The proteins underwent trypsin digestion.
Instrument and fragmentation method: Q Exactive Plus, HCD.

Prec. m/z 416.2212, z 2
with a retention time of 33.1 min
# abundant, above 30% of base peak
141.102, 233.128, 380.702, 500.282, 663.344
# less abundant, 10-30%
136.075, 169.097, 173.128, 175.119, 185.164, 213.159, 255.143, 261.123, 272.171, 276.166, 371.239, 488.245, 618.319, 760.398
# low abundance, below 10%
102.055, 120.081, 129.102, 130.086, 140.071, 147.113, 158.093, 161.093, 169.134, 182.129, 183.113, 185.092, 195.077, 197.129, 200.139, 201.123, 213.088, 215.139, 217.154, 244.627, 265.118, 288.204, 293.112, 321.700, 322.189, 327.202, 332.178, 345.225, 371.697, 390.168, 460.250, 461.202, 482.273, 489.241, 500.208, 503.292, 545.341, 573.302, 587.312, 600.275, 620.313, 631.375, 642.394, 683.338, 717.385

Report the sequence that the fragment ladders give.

The precursor ion at m/z 416.2212 carries charge 2+, so its neutral mass is 830.428 Da.

y series, reading in from the C-terminus, initial value water plus a proton (19.018):
y1 175.119: +156.101 = R
y2 272.171: +97.052 = P
y3 371.239: +99.068 = V
y4 500.282: +129.043 = E
y5 663.344: +163.062 = Y
y6 760.398: +97.054 = P
The gap from the last y ion to the whole peptide (MH+) is 71.04, which corresponds to A

The b ions, taken from the N-terminus, build up from a proton (1.007):
b2 169.097: +168.090 = a gap that could be A + P
b4 461.202: +292.105 = a gap that could be E + Y
MH+ less water exceeds the last b ion by 352.22, corresponding to a gap, left open

It matches APYEVPR, which is 830.429 Da by calculation.

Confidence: secure, 99%
Interpreted peaks: 175.119 y1, 272.171 y2, 371.239 y3, 500.282 y4, 663.344 y5, 332.178 y5++, 760.398 y6, 380.702 y6++, 169.097 b2, 461.202 b4, 158.093 y1-NH3, 255.143 y2-NH3, 482.273 y4-H2O, 371.697 y6-H2O++, 141.102 a2, 169.134 int(VP-CO), 197.129 int(VP), 233.128 int(PY-CO), 261.123 int(PY), 265.118 int(YE-CO), 293.112 int(YE), 390.168 int(PYE), 102.055 imm E, 136.075 imm Y